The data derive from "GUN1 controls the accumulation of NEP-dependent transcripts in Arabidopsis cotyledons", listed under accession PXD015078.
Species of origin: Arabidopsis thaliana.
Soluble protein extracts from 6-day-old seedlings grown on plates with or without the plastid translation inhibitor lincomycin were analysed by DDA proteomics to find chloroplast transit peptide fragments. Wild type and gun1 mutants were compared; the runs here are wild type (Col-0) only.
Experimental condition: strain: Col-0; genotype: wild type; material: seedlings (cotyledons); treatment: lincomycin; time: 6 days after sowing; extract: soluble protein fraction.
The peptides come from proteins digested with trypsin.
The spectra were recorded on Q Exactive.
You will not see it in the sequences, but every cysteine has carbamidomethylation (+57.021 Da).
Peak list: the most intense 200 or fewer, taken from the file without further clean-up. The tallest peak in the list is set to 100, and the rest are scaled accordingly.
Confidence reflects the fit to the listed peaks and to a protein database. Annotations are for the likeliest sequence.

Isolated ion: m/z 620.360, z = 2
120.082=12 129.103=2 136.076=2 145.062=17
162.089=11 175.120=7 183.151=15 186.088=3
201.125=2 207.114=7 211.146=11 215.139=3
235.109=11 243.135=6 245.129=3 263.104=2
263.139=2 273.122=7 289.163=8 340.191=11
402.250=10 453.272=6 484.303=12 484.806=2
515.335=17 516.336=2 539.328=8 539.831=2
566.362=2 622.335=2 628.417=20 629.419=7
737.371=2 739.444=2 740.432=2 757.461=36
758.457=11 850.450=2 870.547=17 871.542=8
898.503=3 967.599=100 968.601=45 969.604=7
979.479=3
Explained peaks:
m/z 175.120: y1 +R
m/z 289.163: y2 +N
m/z 402.250: y3 +L
m/z 515.335: y4 +L
m/z 628.417: y5 +I
m/z 757.461: y6 +E
m/z 870.547: y7 +L
m/z 967.599: y8 +P
m/z 484.303: y8++
m/z 145.062: b2 +SG
m/z 273.122: b3 +Q
m/z 739.444: y6-H2O
m/z 740.432: y6-NH3
m/z 539.328: y9-H2O++
m/z 245.129: a3
m/z 183.151: internal-PL-CO
m/z 186.088: internal-GQ
m/z 211.146: internal-PL
m/z 215.139: internal-LE-CO
m/z 243.135: internal-LE
m/z 340.191: internal-PLE
m/z 453.272: internal-PLEI
m/z 566.362: internal-PLEIL
m/z 484.806: y8++ isotope
m/z 516.336: y4 isotope
m/z 539.831: y9-H2O++ isotope
m/z 629.419: y5 isotope
m/z 968.601: y8 isotope
m/z 969.604: y8 2nd isotope
Leading candidate: SGQPLEILLNR
Probability correct: 99%
Could also be: -
Molecular formula: C54H94N16O17
Calculated monoisotopic mass: 1238.6983 Da
Explained intensity: 83%
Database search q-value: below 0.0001
Neutral mass: 1238.705 Da
Residues whose order the peaks leave open: S1-G2